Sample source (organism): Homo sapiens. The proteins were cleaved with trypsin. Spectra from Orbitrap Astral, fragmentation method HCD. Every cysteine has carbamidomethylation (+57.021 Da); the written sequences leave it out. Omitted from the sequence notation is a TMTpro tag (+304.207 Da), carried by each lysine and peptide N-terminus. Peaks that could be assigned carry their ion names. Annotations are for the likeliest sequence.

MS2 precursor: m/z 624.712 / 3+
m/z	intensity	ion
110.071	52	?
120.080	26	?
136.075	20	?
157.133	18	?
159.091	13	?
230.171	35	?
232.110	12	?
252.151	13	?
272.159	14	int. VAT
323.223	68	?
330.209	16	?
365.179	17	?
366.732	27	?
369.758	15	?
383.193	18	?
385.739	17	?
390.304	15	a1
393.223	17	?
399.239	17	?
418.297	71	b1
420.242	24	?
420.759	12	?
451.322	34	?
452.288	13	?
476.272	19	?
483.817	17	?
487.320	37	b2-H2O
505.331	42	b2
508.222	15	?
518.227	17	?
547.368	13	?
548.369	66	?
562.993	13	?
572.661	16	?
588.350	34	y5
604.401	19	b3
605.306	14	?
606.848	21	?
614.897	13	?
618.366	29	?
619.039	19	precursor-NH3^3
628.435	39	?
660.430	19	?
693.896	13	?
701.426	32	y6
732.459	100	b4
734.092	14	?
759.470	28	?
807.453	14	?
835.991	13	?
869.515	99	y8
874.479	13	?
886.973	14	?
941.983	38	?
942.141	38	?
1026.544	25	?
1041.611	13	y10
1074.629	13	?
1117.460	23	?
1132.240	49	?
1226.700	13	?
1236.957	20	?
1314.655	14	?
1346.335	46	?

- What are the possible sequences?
  ISVQVATPALNLSVR
Confidence in the match: confident, 99%